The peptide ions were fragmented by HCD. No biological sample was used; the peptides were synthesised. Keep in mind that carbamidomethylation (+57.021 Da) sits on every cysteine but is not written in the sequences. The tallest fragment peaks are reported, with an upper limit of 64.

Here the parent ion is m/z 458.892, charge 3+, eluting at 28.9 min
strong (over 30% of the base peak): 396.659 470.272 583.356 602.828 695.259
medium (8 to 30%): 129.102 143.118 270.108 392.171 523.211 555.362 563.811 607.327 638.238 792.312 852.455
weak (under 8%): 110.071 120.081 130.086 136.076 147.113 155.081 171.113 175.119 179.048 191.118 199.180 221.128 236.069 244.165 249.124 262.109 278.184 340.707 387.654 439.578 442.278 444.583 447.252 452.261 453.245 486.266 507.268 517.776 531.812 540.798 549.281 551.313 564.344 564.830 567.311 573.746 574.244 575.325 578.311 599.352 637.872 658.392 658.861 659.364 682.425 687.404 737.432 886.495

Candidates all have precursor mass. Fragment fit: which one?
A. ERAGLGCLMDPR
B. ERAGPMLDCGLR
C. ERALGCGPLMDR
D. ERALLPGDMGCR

Candidate D. Matched b and y ions by option: 1 for A, 1 for B, 2 for C and 13 for D.

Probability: 0.99
Explained peaks: 155.081: int(PG) | 175.119: y1 | 262.109: y4(2+) | 270.108: int(PGD) | 340.707: b6(2+) | 387.654: y7-H2O(2+) | 392.171: y3 | 396.659: y7(2+) | 442.278: a4 | 452.261: b4-H2O | 453.245: b4-NH3 | 470.272: b4 | 523.211: y4 | 555.362: a5 | 583.356: b5 | 638.238: y5 | 695.259: y6 | 737.432: b7 | 792.312: y7 | 852.455: b8